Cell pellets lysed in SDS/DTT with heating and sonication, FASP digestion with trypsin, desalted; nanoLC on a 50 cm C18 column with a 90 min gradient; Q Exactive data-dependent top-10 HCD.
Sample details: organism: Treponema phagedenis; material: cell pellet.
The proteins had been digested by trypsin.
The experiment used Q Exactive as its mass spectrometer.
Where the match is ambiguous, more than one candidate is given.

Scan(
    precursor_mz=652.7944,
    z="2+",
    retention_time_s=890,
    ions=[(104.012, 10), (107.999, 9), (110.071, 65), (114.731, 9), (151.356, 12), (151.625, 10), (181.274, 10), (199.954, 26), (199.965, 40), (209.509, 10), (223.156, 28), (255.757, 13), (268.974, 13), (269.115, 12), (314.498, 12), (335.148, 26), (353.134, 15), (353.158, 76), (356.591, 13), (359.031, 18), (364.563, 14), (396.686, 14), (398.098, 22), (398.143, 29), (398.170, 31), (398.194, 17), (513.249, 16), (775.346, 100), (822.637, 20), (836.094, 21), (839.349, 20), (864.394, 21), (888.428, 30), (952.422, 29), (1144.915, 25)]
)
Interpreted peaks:
m/z 839.35: y7
m/z 952.42: y8 +I
m/z 353.16: b3 +SQH
m/z 775.35: y7-CH4SO
m/z 888.43: y8-CH4SO
m/z 335.15: b3-H2O
m/z 864.39: b8-H2O
m/z 110.07: immonium H
Sequences that fit:
- SQHIAEESM[Oxidation]EK	60%
Observed mass: 1303.574 Da